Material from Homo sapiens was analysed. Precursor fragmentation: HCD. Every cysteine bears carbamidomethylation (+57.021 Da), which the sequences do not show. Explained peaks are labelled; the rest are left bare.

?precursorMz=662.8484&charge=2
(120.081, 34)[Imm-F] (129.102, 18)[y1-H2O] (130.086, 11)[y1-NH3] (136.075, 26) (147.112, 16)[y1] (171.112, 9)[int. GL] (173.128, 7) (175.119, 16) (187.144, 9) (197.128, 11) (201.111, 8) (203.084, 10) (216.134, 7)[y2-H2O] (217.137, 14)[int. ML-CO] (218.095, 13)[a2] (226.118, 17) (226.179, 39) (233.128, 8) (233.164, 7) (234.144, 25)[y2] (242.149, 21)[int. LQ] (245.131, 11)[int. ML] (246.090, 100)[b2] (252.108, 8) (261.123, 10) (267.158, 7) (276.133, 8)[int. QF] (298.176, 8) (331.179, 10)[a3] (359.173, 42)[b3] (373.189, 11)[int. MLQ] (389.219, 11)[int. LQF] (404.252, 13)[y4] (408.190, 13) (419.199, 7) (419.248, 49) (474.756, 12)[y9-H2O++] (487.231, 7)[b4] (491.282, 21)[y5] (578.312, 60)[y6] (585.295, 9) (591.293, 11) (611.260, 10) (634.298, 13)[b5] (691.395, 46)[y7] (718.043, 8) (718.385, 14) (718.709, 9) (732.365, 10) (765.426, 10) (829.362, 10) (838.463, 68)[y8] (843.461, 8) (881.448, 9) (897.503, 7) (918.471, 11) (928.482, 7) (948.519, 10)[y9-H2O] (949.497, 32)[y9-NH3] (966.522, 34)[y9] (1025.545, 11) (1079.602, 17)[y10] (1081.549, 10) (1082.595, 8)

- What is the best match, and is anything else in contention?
  (carb)-AMLQFISSGLSK - almost certain, 99%